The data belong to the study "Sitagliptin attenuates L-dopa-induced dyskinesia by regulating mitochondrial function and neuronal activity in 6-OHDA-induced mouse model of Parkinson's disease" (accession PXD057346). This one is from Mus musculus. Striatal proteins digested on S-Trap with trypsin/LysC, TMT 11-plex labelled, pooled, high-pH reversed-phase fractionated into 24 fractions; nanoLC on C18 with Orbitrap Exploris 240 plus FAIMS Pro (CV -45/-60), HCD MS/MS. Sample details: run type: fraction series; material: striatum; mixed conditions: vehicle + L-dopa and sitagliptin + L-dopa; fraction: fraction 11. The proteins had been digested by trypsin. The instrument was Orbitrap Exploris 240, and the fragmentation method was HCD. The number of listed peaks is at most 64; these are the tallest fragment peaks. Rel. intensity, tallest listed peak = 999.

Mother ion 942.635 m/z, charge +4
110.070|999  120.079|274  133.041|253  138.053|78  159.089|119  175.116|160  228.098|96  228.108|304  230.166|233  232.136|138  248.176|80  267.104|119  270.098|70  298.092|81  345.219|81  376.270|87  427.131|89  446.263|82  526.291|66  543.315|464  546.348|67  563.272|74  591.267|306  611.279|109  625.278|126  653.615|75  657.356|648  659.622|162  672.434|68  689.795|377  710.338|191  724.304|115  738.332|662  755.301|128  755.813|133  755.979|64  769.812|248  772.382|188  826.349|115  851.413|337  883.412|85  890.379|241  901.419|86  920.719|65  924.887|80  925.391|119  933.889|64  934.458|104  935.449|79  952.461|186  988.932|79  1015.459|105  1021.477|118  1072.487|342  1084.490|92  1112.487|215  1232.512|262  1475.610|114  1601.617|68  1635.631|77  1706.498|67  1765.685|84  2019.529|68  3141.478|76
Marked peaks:
| m/z | ion |
|---|---|
| 175.116 | y1+ +R |
| 232.136 | y2+ +G |
| 345.219 | y3+ +L |
| 446.263 | y4+ +T |
| 543.315 | y5+ +P |
| 657.356 | y6+ +N |
| 772.382 | y7+ +D |
| 901.419 | y8+ +E |
| 1015.459 | y9+ +N |
| 1072.487 | y10+ +G |
| 1232.512 | y11+ +C[+57.0215] |
| 1475.610 | y13+ +GW |
| 1635.631 | y14+ +C[+57.0215] |
| 591.267 | b4+ |
| 738.332 | b5+ +F |
| 851.413 | b6+ +L |
| 952.461 | b7+ +T |
| 1112.487 | b8+ +C[+57.0215] |
| 625.278 | b9++ +H |
| 689.795 | b10++ +E |
| 769.812 | b11++ +C[+57.0215] |
| 826.349 | b12++ +L |
| 890.379 | b13++ +Q |
| 933.889 | b14++ +S |
| 526.291 | y5-NH3+ |
| 883.412 | y8-H2O+ |
| 934.458 | b7-H2O+ |
| 924.887 | b14-H2O++ |
| 563.272 | a4+ |
| 710.338 | a5+ |
| 1084.490 | a8+ |
| 267.104 | int. HE |
| 270.098 | int. C[+57.0215]H-CO |
| 298.092 | int. C[+57.0215]H |
| 427.131 | int. C[+57.0215]HE |
| 110.070 | imm H |
| 120.079 | imm F |
| 133.041 | imm C(cam) |
| 159.089 | imm W |
| 230.166 | whole tag |
| 925.391 | b14-H2O++ iso1 |
First choice: [+229.1629]-SC[+57.0215]GGFLTC[+57.0215]HEC[+57.0215]LQSHEC[+57.0215]GWC[+57.0215]GNEDNPTLGR
Confidence in the match: firm
Other contenders: none in contention
Chemical formula: C150[13C]4H232N47[15N]O53S5
Theoretical neutral mass: 3766.5642 Da
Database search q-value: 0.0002
From protein: Multiple epidermal growth factor-like domains protein 8 (Megf8, P60882)
Taxon: Mus musculus
Precursor neutral mass: 3766.511 Da
Residues whose order the peaks leave open: S1-G4, H15-E16, G18-W19